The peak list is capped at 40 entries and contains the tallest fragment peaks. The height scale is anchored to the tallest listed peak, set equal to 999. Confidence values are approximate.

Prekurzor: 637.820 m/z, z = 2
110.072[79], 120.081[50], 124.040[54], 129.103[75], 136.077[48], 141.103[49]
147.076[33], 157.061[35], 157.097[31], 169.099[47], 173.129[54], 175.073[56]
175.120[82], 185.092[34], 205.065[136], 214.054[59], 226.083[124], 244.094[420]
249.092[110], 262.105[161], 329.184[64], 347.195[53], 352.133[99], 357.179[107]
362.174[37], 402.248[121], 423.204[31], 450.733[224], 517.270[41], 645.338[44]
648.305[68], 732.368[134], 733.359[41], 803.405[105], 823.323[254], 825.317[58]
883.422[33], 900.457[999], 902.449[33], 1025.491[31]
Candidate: SSSLPASQN[Deamidated]NLR
Estimated probability: 85%
Competing matches: none close
Elemental formula: C51H87N17O21 | Calculated monoisotopic mass: 1273.6262 Da | Explained intensity: 62% | From protein: ADP-ribosylation factor-like protein 2-binding protein (ARL2BP, Q9Y2Y0) | Taxon: Homo sapiens | Precursor neutral mass: 1273.625 Da
Fragment assignments:
110.072[79] "?", 120.081[50] "?", 124.040[54] "?", 129.103[75] "?", 136.077[48] "?", 141.103[49] "internal-PA-CO"
147.076[33] "a2", 157.061[35] "b2-H2O", 157.097[31] "?", 169.099[47] "internal-PA", 173.129[54] "?", 175.073[56] "b2"
175.120[82] "y1", 185.092[34] "?", 205.065[136] "?", 214.054[59] "?", 226.083[124] "?", 244.094[420] "b3-H2O"
249.092[110] "?", 262.105[161] "b3", 329.184[64] "?", 347.195[53] "?", 352.133[99] "?", 357.179[107] "b4-H2O"
362.174[37] "?", 402.248[121] "y3", 423.204[31] "?", 450.733[224] "y8 2+", 517.270[41] "y4", 645.338[44] "y5"
648.305[68] "?", 732.368[134] "y6", 733.359[41] "?", 803.405[105] "y7", 823.323[254] "?", 825.317[58] "?"
883.422[33] "?", 900.457[999] "y8", 902.449[33] "?", 1025.491[31] "?"

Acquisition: Biological source: Homo sapiens. Sample conditions: material: cell line. Proteins were digested with trypsin. The fragments were produced by HCD.